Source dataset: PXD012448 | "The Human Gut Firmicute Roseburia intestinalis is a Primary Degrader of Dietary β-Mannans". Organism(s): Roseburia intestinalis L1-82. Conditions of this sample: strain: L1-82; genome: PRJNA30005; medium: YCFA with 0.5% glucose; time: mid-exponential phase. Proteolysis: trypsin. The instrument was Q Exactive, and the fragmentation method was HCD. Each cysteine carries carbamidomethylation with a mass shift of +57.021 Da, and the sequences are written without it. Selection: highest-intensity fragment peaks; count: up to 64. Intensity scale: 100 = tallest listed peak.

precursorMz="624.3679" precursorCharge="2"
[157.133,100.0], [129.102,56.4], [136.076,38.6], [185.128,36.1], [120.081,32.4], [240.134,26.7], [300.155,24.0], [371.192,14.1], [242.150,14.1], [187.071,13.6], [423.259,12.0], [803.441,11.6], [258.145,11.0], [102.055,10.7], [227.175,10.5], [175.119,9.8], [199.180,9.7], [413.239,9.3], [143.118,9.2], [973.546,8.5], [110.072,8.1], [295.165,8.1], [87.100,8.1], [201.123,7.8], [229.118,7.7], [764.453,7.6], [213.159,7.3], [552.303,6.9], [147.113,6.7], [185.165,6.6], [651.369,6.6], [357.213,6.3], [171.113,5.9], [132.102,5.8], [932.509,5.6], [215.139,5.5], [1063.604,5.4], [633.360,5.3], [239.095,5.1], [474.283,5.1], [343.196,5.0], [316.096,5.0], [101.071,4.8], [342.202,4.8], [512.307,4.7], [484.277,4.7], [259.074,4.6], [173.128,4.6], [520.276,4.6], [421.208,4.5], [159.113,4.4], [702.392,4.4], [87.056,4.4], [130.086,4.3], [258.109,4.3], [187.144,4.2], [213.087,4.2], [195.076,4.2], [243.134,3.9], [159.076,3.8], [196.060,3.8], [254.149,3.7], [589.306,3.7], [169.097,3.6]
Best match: AIGEILVEKYL (confidence 99%)
Elemental formula: C59H98N12O17; Theoretical neutral mass: 1246.7173 Da; Bond coverage: 9 of 10; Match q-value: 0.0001; Protein: Inositol-1-monophosphatase (suhB, C7GE56); Position in protein: 246-256; Precursor neutral mass: 1246.721 Da
Fragment ions:
[157.133,100.0] [a2], [129.102,56.4] [?], [136.076,38.6] [imm(Y)], [185.128,36.1] [b2], [120.081,32.4] [?], [240.134,26.7] [?], [300.155,24.0] [int(IGE)], [371.192,14.1] [b4], [242.150,14.1] [b3], [187.071,13.6] [?], [423.259,12.0] [y3], [803.441,11.6] [?], [258.145,11.0] [?], [102.055,10.7] [imm(E)], [227.175,10.5] [?], [175.119,9.8] [?], [199.180,9.7] [?], [413.239,9.3] [int(IGEI)], [143.118,9.2] [?], [973.546,8.5] [?], [110.072,8.1] [?], [295.165,8.1] [y2], [87.100,8.1] [?], [201.123,7.8] [?], [229.118,7.7] [?], [764.453,7.6] [y6], [213.159,7.3] [?], [552.303,6.9] [y4], [147.113,6.7] [?], [185.165,6.6] [?], [651.369,6.6] [y5], [357.213,6.3] [int(VEK)], [171.113,5.9] [?], [132.102,5.8] [y1], [932.509,5.6] [?], [215.139,5.5] [?], [1063.604,5.4] [y9], [633.360,5.3] [y5-H2O], [239.095,5.1] [?], [474.283,5.1] [?], [343.196,5.0] [a4], [316.096,5.0] [?], [101.071,4.8] [?], [342.202,4.8] [int(LVE)], [512.307,4.7] [?], [484.277,4.7] [b5], [259.074,4.6] [?], [173.128,4.6] [?], [520.276,4.6] [int(VEKY)], [421.208,4.5] [int(EKY)], [159.113,4.4] [?], [702.392,4.4] [?], [87.056,4.4] [?], [130.086,4.3] [?], [258.109,4.3] [?], [187.144,4.2] [?], [213.087,4.2] [?], [195.076,4.2] [?], [243.134,3.9] [?], [159.076,3.8] [?], [196.060,3.8] [?], [254.149,3.7] [?], [589.306,3.7] [?], [169.097,3.6] [?]
Probable co-eluting peptide: EM[Oxidation]GITLDWIR, charge 2, m/z 625.32; its peaks: 175.119 y1, 474.283 y3, 589.306 y4, 702.392 y5, 803.441 y6, 973.546 y8